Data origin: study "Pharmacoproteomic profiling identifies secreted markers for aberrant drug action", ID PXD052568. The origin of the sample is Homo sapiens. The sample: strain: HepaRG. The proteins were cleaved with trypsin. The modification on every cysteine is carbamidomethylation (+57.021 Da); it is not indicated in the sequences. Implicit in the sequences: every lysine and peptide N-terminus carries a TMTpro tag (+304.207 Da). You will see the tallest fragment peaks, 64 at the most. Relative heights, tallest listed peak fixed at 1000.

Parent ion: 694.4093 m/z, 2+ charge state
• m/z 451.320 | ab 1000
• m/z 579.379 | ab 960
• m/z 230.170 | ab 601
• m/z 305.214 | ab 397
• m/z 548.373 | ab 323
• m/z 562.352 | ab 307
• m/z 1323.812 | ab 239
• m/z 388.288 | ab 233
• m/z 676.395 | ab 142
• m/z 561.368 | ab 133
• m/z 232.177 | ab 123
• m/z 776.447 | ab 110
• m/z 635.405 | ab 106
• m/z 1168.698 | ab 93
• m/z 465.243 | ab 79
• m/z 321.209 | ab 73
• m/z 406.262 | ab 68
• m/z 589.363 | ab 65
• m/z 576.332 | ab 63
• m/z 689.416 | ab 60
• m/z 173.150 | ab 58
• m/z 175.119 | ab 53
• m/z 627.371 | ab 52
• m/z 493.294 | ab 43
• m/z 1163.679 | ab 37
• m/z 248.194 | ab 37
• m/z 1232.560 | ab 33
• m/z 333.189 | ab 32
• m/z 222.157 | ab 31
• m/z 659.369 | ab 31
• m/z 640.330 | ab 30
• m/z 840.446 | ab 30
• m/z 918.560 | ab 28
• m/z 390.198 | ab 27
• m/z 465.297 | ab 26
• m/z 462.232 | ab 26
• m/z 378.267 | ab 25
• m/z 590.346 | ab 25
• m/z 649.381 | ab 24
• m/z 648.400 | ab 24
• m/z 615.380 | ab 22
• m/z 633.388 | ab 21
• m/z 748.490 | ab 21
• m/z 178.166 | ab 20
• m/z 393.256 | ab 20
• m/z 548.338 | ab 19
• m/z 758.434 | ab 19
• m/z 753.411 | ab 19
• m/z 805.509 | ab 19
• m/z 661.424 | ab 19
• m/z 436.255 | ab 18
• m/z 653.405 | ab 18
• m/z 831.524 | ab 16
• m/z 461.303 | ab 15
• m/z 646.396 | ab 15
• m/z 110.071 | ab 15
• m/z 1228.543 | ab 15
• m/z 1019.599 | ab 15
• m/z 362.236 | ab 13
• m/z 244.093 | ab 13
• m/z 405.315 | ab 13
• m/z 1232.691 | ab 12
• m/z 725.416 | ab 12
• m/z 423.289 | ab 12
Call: TSM[Oxidation]LSPK
Assignment confidence: confident
Monoisotopic mass: 1386.8038 Da
Bonds covered: 6 of 6
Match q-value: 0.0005
Protein: Vacuolar protein sorting-associated protein 35 (VPS35, Q96QK1)
Species: Homo sapiens
Fragment ions:
305.21 → cleaved tag
378.27 → a1
406.26 → b1
451.32 → y1
465.30 → a2
493.29 → b2
548.37 → y2
576.33 → b3-CH4SO
635.41 → y3
640.33 → b3
689.42 → b4-CH4SO
725.42 → a4
748.49 → y4
753.41 → b4
776.45 → b5-CH4SO
831.52 → y5-CH4SO
840.45 → b5
918.56 → y6-CH4SO